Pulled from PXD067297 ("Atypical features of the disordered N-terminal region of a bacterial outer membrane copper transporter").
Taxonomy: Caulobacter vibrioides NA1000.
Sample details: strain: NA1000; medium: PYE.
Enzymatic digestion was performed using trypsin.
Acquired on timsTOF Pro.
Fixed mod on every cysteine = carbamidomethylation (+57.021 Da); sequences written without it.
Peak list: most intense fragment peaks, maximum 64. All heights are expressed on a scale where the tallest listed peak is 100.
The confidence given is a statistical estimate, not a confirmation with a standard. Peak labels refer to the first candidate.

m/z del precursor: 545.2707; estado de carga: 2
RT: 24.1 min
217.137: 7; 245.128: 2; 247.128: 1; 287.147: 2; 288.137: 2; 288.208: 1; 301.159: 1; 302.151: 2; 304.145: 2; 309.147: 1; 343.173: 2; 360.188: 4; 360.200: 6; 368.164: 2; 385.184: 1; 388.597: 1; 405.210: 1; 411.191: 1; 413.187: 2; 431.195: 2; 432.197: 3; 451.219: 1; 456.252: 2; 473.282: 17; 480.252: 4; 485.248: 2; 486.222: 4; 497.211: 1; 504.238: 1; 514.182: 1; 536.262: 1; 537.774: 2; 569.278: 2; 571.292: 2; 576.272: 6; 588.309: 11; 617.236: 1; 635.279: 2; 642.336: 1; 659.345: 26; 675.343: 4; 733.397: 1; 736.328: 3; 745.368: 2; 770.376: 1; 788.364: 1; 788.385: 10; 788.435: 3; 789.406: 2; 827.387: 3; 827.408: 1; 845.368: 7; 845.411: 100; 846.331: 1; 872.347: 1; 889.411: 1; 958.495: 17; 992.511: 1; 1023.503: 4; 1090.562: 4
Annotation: 360.200 y3 +GQR, 473.282 y4 +I, 588.309 y5 +D, 659.345 y6 +A, 788.385 y7 +E, 845.411 y8 +G, 958.495 y9 +L, 245.128 b2 +ML, 302.151 b3 +G, 431.195 b4 +E, 343.173 y3-NH3, 456.252 y4-NH3, 770.376 y7-H2O, 827.408 y8-H2O, 413.187 b4-H2O, 217.137 a2, 536.262 prec-H2O++
Proposed peptide: MLGEADIGQR, 99%
Elemental formula: C44H76N14O16S
Mass error: -1.5 ppm
Explained intensity: 70%
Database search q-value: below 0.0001
From protein: ABC-type transporter, permease component (CCNA_02172, A0A0H3C964)
Position in protein: 218-227
Taxon: Caulobacter vibrioides
Measured neutral mass: 1088.527 Da
Order not fixed by the main ion series: G8-R10